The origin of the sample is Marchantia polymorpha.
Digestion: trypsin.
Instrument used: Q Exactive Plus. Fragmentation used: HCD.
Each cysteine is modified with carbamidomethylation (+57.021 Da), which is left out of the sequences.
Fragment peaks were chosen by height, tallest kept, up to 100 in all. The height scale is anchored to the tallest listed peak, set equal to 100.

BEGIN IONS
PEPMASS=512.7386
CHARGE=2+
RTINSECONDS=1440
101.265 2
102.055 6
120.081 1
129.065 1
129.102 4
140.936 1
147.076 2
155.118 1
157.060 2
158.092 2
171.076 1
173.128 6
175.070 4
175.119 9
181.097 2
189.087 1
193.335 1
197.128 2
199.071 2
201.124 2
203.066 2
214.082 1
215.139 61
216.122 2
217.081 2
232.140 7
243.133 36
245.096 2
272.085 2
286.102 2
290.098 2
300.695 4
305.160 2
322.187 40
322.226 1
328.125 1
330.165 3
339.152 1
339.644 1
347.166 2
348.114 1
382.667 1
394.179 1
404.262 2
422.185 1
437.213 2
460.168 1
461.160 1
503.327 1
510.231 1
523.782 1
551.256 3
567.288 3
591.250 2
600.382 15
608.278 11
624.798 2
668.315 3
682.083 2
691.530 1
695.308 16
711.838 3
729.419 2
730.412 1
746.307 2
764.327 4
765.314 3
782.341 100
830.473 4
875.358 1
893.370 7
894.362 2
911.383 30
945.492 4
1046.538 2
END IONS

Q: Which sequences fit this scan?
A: IESSGNDFR
Probability: 0.99
Runners-up: none in contention

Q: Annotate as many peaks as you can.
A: E immonium 102.055, F immonium 120.081, int(SS-CO) 147.076, int(SS-H2O) 157.060, y1-NH3 158.092, int(SS) 175.070, y1 175.119, int(ES-CO) 189.087, int(ES-H2O) 199.071, a2 215.139, int(ES) 217.081, b2 243.133, y2-NH3 305.160, y2 322.187, b3 330.165, y6-H2O^2+ 339.152, y6-NH3^2+ 339.644, y7-H2O^2+ 382.667, y3 437.213, y4 551.256, y5-NH3 591.250, y5 608.278, y6 695.308, y7-H2O 764.327, y7-NH3 765.314, y7 782.341, y8-H2O 893.370, y8-NH3 894.362, y8 911.383
Probable second peptide in the scan: LSSDSTDTEPVTKR [z=3] - b2 201.124, y3 404.262, y4 503.327, y5 600.382, y6 729.419, y7 830.473, y8 945.492, y9 1046.538